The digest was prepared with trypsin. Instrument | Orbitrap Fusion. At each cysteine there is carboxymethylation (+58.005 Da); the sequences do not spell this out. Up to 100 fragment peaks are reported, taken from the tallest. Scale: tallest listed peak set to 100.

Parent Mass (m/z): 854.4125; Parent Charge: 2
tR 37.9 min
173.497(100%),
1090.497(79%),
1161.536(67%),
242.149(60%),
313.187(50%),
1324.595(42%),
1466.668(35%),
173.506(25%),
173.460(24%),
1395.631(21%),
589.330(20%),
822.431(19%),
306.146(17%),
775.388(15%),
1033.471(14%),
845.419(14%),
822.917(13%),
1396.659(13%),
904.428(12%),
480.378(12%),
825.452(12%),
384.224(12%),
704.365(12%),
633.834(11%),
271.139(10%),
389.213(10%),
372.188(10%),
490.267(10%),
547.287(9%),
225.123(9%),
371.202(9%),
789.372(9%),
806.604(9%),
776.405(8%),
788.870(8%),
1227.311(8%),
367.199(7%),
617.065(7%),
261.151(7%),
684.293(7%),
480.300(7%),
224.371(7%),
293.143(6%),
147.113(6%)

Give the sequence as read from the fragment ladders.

The precursor has m/z 854.4125 and charge 2+, which gives a neutral mass of 1706.810 Da.

y series, read from the C-terminus, starting from water plus a proton (19.018):
y1 147.113: +128.095 = K
y2 261.151: +114.038 = N
y3 389.213: +128.062 = Q
y5 589.330: +200.117 = possibly L/I + S, or T + V (order not shown)
y6 704.365: +115.035 = D
y7 775.388: +71.023 = A
y8 904.428: +129.040 = E
y9 1033.471: +129.043 = E
y10 1090.497: +57.026 = G
y11 1161.536: +71.039 = A
y12 1324.595: +163.059 = Y
y13 1395.631: +71.036 = A
y14 1466.668: +71.037 = A
Difference between MH+ and the last y ion: 241.15 = possibly L/I + Q (order not shown)

Series: b; read from: N-terminus; start: a proton (1.007):
b2 242.149: +241.142 = possibly L/I + Q (order not shown)
b3 313.187: +71.038 = A
b4 384.224: +71.037 = A
b5 547.287: +163.063 = Y

Putting the steps together: (241.142 Da)AAYAGEEAD(200.117 Da)QNK. This is not a full sequence.

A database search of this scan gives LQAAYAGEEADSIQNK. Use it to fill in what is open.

The gap of 241.142 is LQ, calculated 241.143.
The gap of 200.117 is SI, calculated 200.116.
Its calculated mass is 1706.811 Da, and the precursor gives 1706.810.

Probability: 99%
Peak assignments: 147.113 (y1) | 225.123 (b2-NH3) | 242.149 (b2) | 261.151 (y2) | 271.139 (internal-QAA) | 306.146 (internal-AAY) | 313.187 (b3) | 367.199 (b4-NH3) | 371.202 (y3-H2O) | 372.188 (y3-NH3) | 384.224 (b4) | 389.213 (y3) | 547.287 (b5) | 589.330 (y5) | 704.365 (y6) | 775.388 (y7) | 788.870 (y15-H2O++) | 789.372 (y15-H2O++ iso1) | 904.428 (y8) | 1033.471 (y9) | 1090.497 (y10) | 1161.536 (y11) | 1324.595 (y12) | 1395.631 (y13) | 1466.668 (y14)